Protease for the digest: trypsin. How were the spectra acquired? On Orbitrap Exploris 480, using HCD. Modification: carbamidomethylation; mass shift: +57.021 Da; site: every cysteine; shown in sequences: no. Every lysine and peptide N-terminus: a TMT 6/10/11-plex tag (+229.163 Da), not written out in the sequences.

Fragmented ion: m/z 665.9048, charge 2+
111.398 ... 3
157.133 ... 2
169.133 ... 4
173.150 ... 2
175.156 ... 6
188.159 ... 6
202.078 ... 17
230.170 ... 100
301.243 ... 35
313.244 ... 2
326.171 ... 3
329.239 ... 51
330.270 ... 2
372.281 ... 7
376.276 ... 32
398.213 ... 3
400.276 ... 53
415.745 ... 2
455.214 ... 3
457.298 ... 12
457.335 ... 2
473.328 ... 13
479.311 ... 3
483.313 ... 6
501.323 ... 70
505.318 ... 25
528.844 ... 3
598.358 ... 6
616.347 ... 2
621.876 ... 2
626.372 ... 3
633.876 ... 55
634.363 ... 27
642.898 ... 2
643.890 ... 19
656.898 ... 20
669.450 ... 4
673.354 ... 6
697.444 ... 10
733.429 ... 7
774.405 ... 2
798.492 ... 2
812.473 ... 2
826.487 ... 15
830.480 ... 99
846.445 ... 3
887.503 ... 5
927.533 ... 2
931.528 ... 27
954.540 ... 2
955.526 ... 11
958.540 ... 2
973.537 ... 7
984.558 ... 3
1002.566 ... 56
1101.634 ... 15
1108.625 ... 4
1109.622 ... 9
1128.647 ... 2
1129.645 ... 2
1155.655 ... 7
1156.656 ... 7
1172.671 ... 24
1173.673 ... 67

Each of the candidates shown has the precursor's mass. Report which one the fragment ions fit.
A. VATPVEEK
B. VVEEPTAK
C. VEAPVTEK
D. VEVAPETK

The answer is A, VATPVEEK.

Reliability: confident, 99%
Ion assignments: 376.276 is y_1; 505.318 is y_2; 634.363 is y_3; 733.429 is y_4; 830.480 is y_5; 415.745 is y_5(2+); 931.528 is y_6; 1002.566 is y_7; 329.239 is b_1; 400.276 is b_2; 501.323 is b_3; 697.444 is b_5; 826.487 is b_6; 955.526 is b_7; 616.347 is y_3-H2O; 812.473 is y_5-H2O; 984.558 is y_7-H2O; 483.313 is b_3-H2O; 301.243 is a_1; 372.281 is a_2; 473.328 is a_3; 669.450 is a_5; 798.492 is a_6; 927.533 is a_7; 656.898 is p-H2O(2+); 326.171 is internal-PVE; 455.214 is internal-PVEE; 230.170 is intact tag